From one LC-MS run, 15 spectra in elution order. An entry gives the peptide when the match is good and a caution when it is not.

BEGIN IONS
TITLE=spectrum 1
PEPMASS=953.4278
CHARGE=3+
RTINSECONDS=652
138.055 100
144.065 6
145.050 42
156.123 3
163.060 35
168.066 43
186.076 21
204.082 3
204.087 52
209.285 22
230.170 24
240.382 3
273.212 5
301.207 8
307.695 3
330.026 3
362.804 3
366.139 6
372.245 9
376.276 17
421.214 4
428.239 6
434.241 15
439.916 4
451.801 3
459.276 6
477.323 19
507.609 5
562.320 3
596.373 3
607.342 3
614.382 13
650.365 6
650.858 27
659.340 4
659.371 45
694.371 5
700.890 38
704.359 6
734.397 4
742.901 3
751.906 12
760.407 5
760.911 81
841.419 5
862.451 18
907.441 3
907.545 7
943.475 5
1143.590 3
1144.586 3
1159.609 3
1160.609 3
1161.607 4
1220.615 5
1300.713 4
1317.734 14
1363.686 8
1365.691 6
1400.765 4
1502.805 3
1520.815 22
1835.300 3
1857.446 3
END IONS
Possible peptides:
  (tmt)-AASMN(HexNAc2Hex7)HTK(tmt) 90%
Chemical formula: C108[13C]8H194N16[15N]2O61S
Matched peaks:
* 138.055 = oxonium HexNAc fragment
* 144.065 = oxonium HexNAc fragment
* 168.066 = oxonium HexNAc-2H2O
* 186.076 = oxonium HexNAc-H2O
* 204.087 = oxonium HexNAc
* 230.170 = cleaved tag
* 273.212 = a1
* 301.207 = b1
* 307.695 = y3^2+
* 366.139 = oxonium HexHexNAc
* 372.245 = b2
* 376.276 = y1
* 421.214 = b6^2+
* 439.916 = Y0^3+
* 459.276 = b3
* 477.323 = y2
* 507.609 = Y1^3+
* 596.373 = y3-H2O
* 614.382 = y3
* 659.371 = Y0^2+
* 704.359 = b5
* 760.911 = Y1^2+
* 841.419 = b6
* 862.451 = Y2^2+
* 943.475 = Y3^2+
* 1317.734 = Y0
* 1520.815 = Y1

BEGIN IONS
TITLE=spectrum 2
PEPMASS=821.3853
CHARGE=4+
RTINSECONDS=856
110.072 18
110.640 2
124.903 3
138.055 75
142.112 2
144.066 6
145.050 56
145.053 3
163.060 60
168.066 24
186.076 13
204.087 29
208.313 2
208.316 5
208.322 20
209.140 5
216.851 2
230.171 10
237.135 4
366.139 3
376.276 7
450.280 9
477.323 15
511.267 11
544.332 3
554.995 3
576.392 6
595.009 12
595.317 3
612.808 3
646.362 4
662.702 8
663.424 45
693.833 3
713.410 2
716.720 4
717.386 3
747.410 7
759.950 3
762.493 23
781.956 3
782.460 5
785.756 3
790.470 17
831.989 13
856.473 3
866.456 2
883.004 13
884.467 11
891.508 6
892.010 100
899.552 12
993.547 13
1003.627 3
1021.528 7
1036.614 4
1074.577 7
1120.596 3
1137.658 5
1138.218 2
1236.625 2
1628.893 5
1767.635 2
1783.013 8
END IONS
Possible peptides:
  (tmt)-N(HexNAc2Hex8)VTHHVSVTK(tmt) 90%
Chemical formula: C128[13C]8H226N20[15N]2O69
Matched peaks:
* 110.072 = imm(H)
* 138.055 = oxonium HexNAc fragment
* 144.066 = oxonium HexNAc fragment
* 168.066 = oxonium HexNAc-2H2O
* 186.076 = oxonium HexNAc-H2O
* 204.087 = oxonium HexNAc
* 209.140 = internal HV-CO
* 230.171 = cleaved tag
* 237.135 = internal HV
* 366.139 = oxonium HexHexNAc
* 376.276 = y1
* 450.280 = y6^2+
* 477.323 = y2
* 544.332 = b3
* 576.392 = y3
* 595.009 = Y1^3+
* 662.702 = Y2^3+
* 663.424 = y4
* 716.720 = Y3^3+
* 762.493 = y5
* 790.470 = Y0^2+
* 892.010 = Y1^2+
* 899.552 = y6
* 993.547 = Y2^2+
* 1036.614 = y7
* 1074.577 = Y3^2+
* 1137.658 = y8
* 1236.625 = Y5^2+
* 1783.013 = Y1

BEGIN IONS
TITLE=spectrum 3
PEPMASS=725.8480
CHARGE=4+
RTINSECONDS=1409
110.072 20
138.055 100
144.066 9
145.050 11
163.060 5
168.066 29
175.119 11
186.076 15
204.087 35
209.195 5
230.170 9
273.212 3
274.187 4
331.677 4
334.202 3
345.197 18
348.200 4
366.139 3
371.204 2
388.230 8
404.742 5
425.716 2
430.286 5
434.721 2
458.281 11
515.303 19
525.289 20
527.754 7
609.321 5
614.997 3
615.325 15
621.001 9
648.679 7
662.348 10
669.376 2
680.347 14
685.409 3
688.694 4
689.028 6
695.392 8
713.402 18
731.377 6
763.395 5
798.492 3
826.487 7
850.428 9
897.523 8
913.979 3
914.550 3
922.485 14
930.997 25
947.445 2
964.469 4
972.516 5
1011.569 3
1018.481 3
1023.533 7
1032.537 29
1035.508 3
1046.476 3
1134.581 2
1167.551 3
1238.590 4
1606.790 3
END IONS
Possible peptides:
  (tmt)-DLGPTLANSTHHNVR with an N-glycan of about 1038 Da, composition not settled, taking the precursor as the M+1 isotope peak 90%
Matched peaks:
* 110.072 = imm(H)
* 138.055 = oxonium HexNAc fragment
* 144.066 = oxonium HexNAc fragment
* 168.066 = oxonium HexNAc-2H2O
* 175.119 = y1
* 186.076 = oxonium HexNAc-H2O
* 204.087 = oxonium HexNAc
* 230.170 = cleaved tag
* 274.187 = y2
* 331.677 = y5^2+
* 345.197 = b1
* 366.139 = oxonium HexHexNAc
* 371.204 = y3-NH3
* 388.230 = y3
* 425.716 = y7^2+
* 430.286 = a2
* 458.281 = b2
* 515.303 = b3
* 525.289 = y4
* 621.001 = Y0^3+
* 662.348 = y5
* 685.409 = a5
* 688.694 = Y1^3+
* 689.028 = Y1^3+ isotope
* 695.392 = b5-H2O
* 713.402 = b5
* 763.395 = y6
* 798.492 = a6
* 826.487 = b6
* 850.428 = y7
* 897.523 = b7
* 930.997 = Y0^2+
* 947.445 = y8-NH3
* 964.469 = y8
* 1011.569 = b8
* 1018.481 = y9-NH3
* 1032.537 = Y1^2+
* 1035.508 = y9

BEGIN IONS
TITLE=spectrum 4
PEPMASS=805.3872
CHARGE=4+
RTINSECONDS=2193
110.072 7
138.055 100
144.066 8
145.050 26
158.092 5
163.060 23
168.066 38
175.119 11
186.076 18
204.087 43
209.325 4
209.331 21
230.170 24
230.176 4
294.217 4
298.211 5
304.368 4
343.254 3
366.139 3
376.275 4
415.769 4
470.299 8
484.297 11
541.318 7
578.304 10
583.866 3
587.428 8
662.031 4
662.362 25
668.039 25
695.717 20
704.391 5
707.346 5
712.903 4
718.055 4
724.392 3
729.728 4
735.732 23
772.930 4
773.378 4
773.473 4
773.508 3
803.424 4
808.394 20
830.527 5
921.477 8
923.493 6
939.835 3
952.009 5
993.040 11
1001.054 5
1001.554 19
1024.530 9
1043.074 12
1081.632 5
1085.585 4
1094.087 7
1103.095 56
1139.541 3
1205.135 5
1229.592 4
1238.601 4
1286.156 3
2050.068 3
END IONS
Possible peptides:
  (tmt)-K(tmt)WGHN(HexNAc2Hex5)ITEFQQR 90%
Chemical formula: C131[13C]8H218N26[15N]2O58
Matched peaks:
* 110.072 = imm(H)
* 138.055 = oxonium HexNAc fragment
* 144.066 = oxonium HexNAc fragment
* 158.092 = y1-NH3
* 168.066 = oxonium HexNAc-2H2O
* 175.119 = y1
* 186.076 = oxonium HexNAc-H2O
* 204.087 = oxonium HexNAc
* 230.170 = cleaved tag
* 294.217 = b1^2+
* 366.139 = oxonium HexHexNAc
* 415.769 = b3^2+
* 484.297 = b4^2+
* 541.318 = b5^2+
* 578.304 = y4
* 587.428 = b1
* 668.039 = Y0^3+
* 704.391 = b8-NH3^2+
* 707.346 = y5
* 712.903 = b8^2+
* 735.732 = Y1^3+
* 773.508 = b2
* 803.424 = Y2^3+
* 808.394 = y6
* 830.527 = b3
* 921.477 = y7
* 1001.554 = Y0^2+
* 1081.632 = b5
* 1103.095 = Y1^2+
* 1229.592 = y10

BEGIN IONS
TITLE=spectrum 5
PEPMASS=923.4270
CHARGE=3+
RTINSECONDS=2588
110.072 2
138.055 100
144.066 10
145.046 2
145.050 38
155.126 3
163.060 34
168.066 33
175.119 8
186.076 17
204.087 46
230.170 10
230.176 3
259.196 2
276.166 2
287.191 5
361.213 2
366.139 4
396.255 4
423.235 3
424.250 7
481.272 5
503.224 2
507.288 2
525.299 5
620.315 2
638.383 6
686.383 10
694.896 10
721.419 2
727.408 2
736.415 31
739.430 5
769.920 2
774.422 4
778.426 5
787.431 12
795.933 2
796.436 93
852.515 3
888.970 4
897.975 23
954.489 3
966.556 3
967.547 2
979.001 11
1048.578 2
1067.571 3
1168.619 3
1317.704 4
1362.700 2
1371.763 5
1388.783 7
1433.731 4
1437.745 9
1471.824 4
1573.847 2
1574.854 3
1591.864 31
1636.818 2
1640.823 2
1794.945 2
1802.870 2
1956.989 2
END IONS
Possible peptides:
  (tmt)-GHTLTLN(HexNAc2Hex6)FTR at M+1 90%
Chemical formula: C111[13C]4H188N19[15N]O57
Matched peaks:
* 110.072 = imm(H)
* 138.055 = oxonium HexNAc fragment
* 144.066 = oxonium HexNAc fragment
* 168.066 = oxonium HexNAc-2H2O
* 175.119 = y1
* 186.076 = oxonium HexNAc-H2O
* 204.087 = oxonium HexNAc
* 230.170 = cleaved tag
* 259.196 = a1
* 276.166 = y2
* 287.191 = b1
* 361.213 = b5-H2O^2+
* 366.139 = oxonium HexHexNAc
* 396.255 = a2
* 423.235 = y3
* 424.250 = b2
* 507.288 = b3-H2O
* 525.299 = b3
* 638.383 = b4
* 694.896 = Y0^2+
* 721.419 = b5-H2O
* 739.430 = b5
* 796.436 = Y1^2+
* 852.515 = b6
* 897.975 = Y2^2+
* 966.556 = b7
* 979.001 = Y3^2+
* 1388.783 = Y0
* 1591.864 = Y1
* 1794.945 = Y2
* 1956.989 = Y3

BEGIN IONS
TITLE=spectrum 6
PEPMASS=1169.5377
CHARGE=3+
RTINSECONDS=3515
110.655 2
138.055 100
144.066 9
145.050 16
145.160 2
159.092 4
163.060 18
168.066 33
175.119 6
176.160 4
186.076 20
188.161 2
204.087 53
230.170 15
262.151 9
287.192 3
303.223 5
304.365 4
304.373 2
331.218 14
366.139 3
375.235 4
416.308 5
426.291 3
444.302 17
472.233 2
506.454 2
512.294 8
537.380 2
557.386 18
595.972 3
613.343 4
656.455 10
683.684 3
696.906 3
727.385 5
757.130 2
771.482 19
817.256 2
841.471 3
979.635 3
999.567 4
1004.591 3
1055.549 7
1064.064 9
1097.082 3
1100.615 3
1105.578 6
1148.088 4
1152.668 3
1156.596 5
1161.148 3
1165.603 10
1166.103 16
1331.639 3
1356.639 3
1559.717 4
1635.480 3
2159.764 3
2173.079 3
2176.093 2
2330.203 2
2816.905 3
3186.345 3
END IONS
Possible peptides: no reliable match

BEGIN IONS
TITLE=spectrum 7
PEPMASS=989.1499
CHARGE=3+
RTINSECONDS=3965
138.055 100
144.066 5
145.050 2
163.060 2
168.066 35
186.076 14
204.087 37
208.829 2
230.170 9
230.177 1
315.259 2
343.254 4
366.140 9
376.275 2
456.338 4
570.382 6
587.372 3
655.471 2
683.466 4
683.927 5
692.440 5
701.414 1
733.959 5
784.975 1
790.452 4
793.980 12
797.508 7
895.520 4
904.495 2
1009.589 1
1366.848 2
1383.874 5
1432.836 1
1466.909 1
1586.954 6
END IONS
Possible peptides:
  (tmt)-LLNINPN(HexNAc3Hex6)K(tmt) 90%
Chemical formula: C117[13C]8H211N17[15N]2O61
Matched peaks:
* 138.055 = oxonium HexNAc fragment
* 144.066 = oxonium HexNAc fragment
* 168.066 = oxonium HexNAc-2H2O
* 186.076 = oxonium HexNAc-H2O
* 204.087 = oxonium HexNAc
* 230.170 = cleaved tag
* 315.259 = a1
* 343.254 = b1
* 366.140 = oxonium HexHexNAc
* 376.275 = y1
* 456.338 = b2
* 570.382 = b3
* 587.372 = y3
* 655.471 = a4
* 683.466 = b4
* 692.440 = Y0^2+
* 701.414 = y4
* 793.980 = Y1^2+
* 797.508 = b5
* 895.520 = Y2^2+
* 1383.874 = Y0
* 1586.954 = Y1

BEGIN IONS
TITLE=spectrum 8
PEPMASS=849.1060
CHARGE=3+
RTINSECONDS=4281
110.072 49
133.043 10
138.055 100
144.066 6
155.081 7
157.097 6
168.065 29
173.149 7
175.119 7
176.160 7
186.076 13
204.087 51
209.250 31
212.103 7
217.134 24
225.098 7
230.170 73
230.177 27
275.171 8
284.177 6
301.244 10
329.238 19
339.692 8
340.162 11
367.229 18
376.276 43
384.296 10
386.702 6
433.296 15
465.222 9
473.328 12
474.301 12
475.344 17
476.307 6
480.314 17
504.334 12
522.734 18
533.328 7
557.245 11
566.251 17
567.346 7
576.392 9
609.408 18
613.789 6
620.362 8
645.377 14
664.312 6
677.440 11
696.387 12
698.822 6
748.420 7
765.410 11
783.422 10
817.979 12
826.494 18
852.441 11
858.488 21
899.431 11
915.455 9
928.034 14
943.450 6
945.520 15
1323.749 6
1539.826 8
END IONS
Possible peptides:
  (tmt)-VFGSQN(HexNAc2Hex3)LTTVK(tmt) at M+1 90%
Chemical formula: C103[13C]8H184N18[15N]2O46
Matched peaks:
* 138.055 = oxonium HexNAc fragment
* 144.066 = oxonium HexNAc fragment
* 168.065 = oxonium HexNAc-2H2O
* 186.076 = oxonium HexNAc-H2O
* 204.087 = oxonium HexNAc
* 230.170 = cleaved tag
* 301.244 = a1
* 329.238 = b1
* 376.276 = y1
* 475.344 = y2
* 476.307 = b2
* 533.328 = b3
* 576.392 = y3
* 620.362 = b4
* 677.440 = y4
* 748.420 = b5
* 826.494 = Y0^2+
* 928.034 = Y1^2+
* 1323.749 = y10

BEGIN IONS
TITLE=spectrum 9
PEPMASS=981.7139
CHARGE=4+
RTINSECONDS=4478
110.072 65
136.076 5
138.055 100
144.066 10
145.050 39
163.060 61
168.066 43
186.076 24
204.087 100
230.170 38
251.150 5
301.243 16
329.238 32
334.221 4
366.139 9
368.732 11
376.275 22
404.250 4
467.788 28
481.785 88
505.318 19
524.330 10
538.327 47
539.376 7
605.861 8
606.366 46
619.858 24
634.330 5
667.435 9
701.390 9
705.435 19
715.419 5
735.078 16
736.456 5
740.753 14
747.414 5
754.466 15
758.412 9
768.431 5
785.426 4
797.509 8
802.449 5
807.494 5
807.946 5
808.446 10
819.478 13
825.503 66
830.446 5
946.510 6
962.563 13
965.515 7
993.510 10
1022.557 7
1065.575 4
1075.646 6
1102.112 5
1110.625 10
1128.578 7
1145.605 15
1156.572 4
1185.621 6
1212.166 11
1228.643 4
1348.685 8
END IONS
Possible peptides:
  (tmt)-VPLQSAHLYYN(HexNAc2Hex8)VTEK(tmt) at M+1 90%
Chemical formula: C161[13C]8H270N24[15N]2O78
Matched peaks:
* 110.072 = imm(H)
* 136.076 = imm(Y)
* 138.055 = oxonium HexNAc fragment
* 144.066 = oxonium HexNAc fragment
* 168.066 = oxonium HexNAc-2H2O
* 186.076 = oxonium HexNAc-H2O
* 204.087 = oxonium HexNAc
* 230.170 = cleaved tag
* 251.150 = internal HL
* 301.243 = a1
* 329.238 = b1
* 366.139 = oxonium HexHexNAc
* 376.275 = y1
* 481.785 = b7^2+
* 505.318 = y2
* 538.327 = b8^2+
* 539.376 = b3
* 606.366 = y3
* 619.858 = b9^2+
* 634.330 = internal PLQSAH
* 667.435 = b4
* 701.390 = b10^2+
* 705.435 = y4
* 736.456 = b5-H2O
* 740.753 = Y0^3+
* 754.466 = b5
* 758.412 = b11^2+
* 797.509 = a6
* 802.449 = y5-NH3
* 807.494 = b6-H2O
* 807.946 = b12^2+
* 808.446 = Y1^3+
* 819.478 = y5
* 825.503 = b6
* 946.510 = y14^2+
* 962.563 = b7
* 965.515 = y6-NH3
* 1075.646 = b8
* 1110.625 = Y0^2+
* 1128.578 = y7-NH3
* 1145.605 = y7
* 1212.166 = Y1^2+

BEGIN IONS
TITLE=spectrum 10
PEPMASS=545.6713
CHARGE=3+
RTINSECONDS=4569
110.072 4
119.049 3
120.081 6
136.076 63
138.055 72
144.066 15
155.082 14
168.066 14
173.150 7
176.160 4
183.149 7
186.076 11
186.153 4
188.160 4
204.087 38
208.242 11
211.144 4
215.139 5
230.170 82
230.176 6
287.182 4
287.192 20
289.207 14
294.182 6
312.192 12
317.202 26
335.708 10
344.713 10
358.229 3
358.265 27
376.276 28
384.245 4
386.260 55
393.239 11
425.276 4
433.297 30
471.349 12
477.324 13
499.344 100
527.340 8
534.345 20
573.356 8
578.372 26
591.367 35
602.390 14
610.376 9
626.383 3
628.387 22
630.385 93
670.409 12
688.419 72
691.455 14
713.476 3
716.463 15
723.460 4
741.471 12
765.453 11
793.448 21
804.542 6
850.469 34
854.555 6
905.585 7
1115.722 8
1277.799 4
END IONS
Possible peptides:
  (tmt)-SPITIITTK(tmt) with O-linked sugar of composition HexNAc1 (+203.079 Da) (unlocalised) 90%
Matched peaks:
* 138.055 = oxonium HexNAc fragment
* 144.066 = oxonium HexNAc fragment
* 168.066 = oxonium HexNAc-2H2O
* 183.149 = internal PI-CO
* 186.076 = oxonium HexNAc-H2O
* 204.087 = oxonium HexNAc
* 211.144 = internal PI
* 215.139 = internal IT
* 230.170 = cleaved tag
* 289.207 = a1
* 294.182 = internal PIT-H2O
* 312.192 = internal PIT
* 317.202 = b1
* 358.265 = y1-H2O
* 376.276 = y1
* 386.260 = a2
* 425.276 = internal PITI
* 477.324 = y2
* 499.344 = a3
* 527.340 = b3
* 578.372 = y3
* 610.376 = b4-H2O
* 628.387 = b4
* 691.455 = y4
* 713.476 = a5
* 716.463 = Y0^2+
* 723.460 = b5-H2O
* 741.471 = b5
* 804.542 = y5
* 854.555 = b6
* 905.585 = y6
* 1115.722 = y8

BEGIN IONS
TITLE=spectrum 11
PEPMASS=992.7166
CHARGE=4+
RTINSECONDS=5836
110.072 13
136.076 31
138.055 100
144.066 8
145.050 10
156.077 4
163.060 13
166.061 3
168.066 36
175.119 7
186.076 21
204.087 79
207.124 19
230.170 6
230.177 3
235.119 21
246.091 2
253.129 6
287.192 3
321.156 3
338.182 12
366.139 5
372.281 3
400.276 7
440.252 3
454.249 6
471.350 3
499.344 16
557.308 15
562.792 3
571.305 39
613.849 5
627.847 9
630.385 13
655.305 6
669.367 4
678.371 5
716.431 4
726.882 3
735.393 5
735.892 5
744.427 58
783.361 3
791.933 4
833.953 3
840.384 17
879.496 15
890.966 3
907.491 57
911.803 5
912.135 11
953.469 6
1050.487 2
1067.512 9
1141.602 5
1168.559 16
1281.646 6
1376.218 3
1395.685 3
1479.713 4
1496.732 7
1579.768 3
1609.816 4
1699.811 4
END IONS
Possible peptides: no reliable match

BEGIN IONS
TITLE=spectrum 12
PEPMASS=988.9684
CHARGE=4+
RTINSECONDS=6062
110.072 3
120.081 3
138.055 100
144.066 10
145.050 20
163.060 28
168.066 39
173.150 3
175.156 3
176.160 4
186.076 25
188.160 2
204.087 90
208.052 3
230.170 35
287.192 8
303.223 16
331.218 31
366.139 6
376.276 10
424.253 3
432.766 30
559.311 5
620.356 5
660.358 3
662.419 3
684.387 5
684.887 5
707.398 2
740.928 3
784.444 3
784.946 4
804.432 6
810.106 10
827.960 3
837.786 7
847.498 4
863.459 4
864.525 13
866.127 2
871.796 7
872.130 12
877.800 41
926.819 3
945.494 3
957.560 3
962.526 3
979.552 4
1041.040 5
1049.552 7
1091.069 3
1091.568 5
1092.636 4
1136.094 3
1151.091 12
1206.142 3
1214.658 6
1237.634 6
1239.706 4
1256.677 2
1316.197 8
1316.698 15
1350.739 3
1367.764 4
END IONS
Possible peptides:
  (tmt)-TPMTNSSIQFLDNAFRK(tmt) carrying about 1525 Da of N-glycan of unsettled composition 90%
Matched peaks:
* 120.081 = imm(F)
* 138.055 = oxonium HexNAc fragment
* 144.066 = oxonium HexNAc fragment
* 168.066 = oxonium HexNAc-2H2O
* 186.076 = oxonium HexNAc-H2O
* 204.087 = oxonium HexNAc
* 230.170 = cleaved tag
* 303.223 = a1
* 331.218 = b1
* 366.139 = oxonium HexHexNAc
* 376.276 = y1
* 424.253 = y5-NH3^2+
* 432.766 = y5^2+
* 559.311 = b3
* 620.356 = y8^2+
* 660.358 = b4
* 662.419 = y3-NH3
* 684.387 = y9^2+
* 684.887 = y9^2+ isotope
* 740.928 = y10^2+
* 784.444 = y11^2+
* 784.946 = y11^2+ isotope
* 810.106 = Y0^3+
* 827.960 = y12^2+
* 847.498 = y5-NH3
* 864.525 = y5
* 877.800 = Y1^3+
* 945.494 = Y2^3+
* 962.526 = y6-NH3
* 979.552 = y6
* 1041.040 = y16-NH3^2+
* 1049.552 = y16^2+
* 1092.636 = y7
* 1214.658 = Y0^2+
* 1239.706 = y8
* 1316.197 = Y1^2+
* 1316.698 = Y1^2+ isotope
* 1350.739 = y9-NH3
* 1367.764 = y9

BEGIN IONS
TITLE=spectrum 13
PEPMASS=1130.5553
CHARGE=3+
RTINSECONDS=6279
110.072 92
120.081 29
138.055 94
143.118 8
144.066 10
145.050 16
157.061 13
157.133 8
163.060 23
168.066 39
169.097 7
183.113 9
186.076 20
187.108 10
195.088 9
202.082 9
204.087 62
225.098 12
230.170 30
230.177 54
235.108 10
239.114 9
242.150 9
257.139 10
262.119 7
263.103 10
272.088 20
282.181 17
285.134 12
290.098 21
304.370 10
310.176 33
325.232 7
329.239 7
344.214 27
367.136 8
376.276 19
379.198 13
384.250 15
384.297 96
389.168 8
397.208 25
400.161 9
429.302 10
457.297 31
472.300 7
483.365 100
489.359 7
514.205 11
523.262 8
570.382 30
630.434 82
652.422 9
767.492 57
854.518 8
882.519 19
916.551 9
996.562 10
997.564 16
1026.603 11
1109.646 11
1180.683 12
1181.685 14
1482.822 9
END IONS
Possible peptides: unassigned

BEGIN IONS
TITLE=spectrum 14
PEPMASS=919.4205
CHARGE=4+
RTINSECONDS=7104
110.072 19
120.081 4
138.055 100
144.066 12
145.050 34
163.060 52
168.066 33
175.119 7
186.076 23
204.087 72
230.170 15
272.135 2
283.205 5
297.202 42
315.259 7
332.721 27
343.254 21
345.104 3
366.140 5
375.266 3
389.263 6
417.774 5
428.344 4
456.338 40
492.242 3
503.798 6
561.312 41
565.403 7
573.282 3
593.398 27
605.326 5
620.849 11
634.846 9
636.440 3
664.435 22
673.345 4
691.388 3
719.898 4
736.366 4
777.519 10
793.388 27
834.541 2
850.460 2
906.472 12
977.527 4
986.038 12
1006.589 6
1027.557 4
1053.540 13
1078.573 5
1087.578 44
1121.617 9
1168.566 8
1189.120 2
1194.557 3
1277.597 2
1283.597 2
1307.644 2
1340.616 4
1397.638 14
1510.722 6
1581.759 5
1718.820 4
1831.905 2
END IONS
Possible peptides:
  (tmt)-LLHALGGDDFLGMLN(HexNAc2Hex8)R at M+1 90%
Chemical formula: C149[13C]4H250N25[15N]O74S
Matched peaks:
* 110.072 = imm(H)
* 120.081 = imm(F)
* 138.055 = oxonium HexNAc fragment
* 144.066 = oxonium HexNAc fragment
* 168.066 = oxonium HexNAc-2H2O
* 175.119 = y1
* 186.076 = oxonium HexNAc-H2O
* 204.087 = oxonium HexNAc
* 230.170 = cleaved tag
* 272.135 = y2-NH3
* 297.202 = b3^2+
* 315.259 = a1
* 332.721 = b4^2+
* 343.254 = b1
* 345.104 = internal GGDD
* 366.140 = oxonium HexHexNAc
* 389.263 = b5^2+
* 417.774 = b6^2+
* 428.344 = a2
* 456.338 = b2
* 503.798 = b8^2+
* 561.312 = b9^2+
* 565.403 = a3
* 573.282 = y5-NH3
* 593.398 = b3
* 634.846 = b10^2+
* 636.440 = a4
* 664.435 = b4
* 691.388 = b11^2+
* 719.898 = b12^2+
* 777.519 = b5
* 834.541 = b6
* 850.460 = y7
* 986.038 = Y0^2+
* 1006.589 = b8
* 1087.578 = Y1^2+
* 1121.617 = b9
* 1189.120 = Y2^2+
* 1194.557 = y11
* 1307.644 = y12

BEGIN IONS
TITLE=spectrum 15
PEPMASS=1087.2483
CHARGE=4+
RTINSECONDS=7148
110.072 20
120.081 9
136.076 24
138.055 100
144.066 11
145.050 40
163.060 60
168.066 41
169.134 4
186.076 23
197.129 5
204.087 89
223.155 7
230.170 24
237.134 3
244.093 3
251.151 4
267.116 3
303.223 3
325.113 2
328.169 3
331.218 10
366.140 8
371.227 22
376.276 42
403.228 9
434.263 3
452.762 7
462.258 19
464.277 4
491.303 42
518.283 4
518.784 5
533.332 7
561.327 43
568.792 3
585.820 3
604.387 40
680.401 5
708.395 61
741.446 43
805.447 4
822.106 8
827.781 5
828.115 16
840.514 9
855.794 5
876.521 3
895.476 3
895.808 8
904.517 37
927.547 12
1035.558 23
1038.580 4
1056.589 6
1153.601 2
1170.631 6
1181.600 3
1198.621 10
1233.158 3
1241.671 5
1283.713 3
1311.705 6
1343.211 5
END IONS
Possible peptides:
  (tmt)-TMVFPVMYLN(HexNAc2Hex9)ESVHIDK(tmt) 90%
Chemical formula: C178[13C]8H299N25[15N]2O85S2
Matched peaks:
* 110.072 = imm(H)
* 120.081 = imm(F)
* 136.076 = imm(Y)
* 138.055 = oxonium HexNAc fragment
* 144.066 = oxonium HexNAc fragment
* 168.066 = oxonium HexNAc-2H2O
* 169.134 = internal PV-CO
* 186.076 = oxonium HexNAc-H2O
* 197.129 = internal PV
* 204.087 = oxonium HexNAc
* 223.155 = internal HI-CO
* 230.170 = cleaved tag
* 237.134 = internal VH
* 244.093 = internal NE
* 251.151 = internal HI
* 303.223 = a1
* 328.169 = internal PVM
* 331.218 = b1
* 366.140 = oxonium HexHexNAc
* 371.227 = y4^2+
* 376.276 = y1
* 434.263 = a2
* 462.258 = b2
* 464.277 = y6^2+
* 491.303 = y2
* 533.332 = a3
* 561.327 = b3
* 585.820 = y8^2+
* 604.387 = y3
* 680.401 = a4
* 708.395 = b4
* 741.446 = y4
* 805.447 = b5
* 827.781 = Y0^3+
* 840.514 = y5
* 876.521 = a6
* 895.476 = Y1^3+
* 895.808 = Y1^3+ isotope
* 904.517 = b6
* 927.547 = y6
* 1035.558 = b7
* 1038.580 = y7-H2O
* 1056.589 = y7
* 1153.601 = y8-NH3
* 1170.631 = y8
* 1198.621 = b8
* 1283.713 = y9
* 1311.705 = b9

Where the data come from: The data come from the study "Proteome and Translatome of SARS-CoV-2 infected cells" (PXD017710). The origin of the sample is Homo sapiens. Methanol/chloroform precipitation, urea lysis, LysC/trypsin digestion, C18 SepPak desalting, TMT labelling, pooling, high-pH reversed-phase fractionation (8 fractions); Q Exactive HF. Experimental condition: run type: fraction series; material: cells; fraction: 7. Peptides were generated by digestion with trypsin. MS instrument: Q Exactive HF | fragmentation: HCD.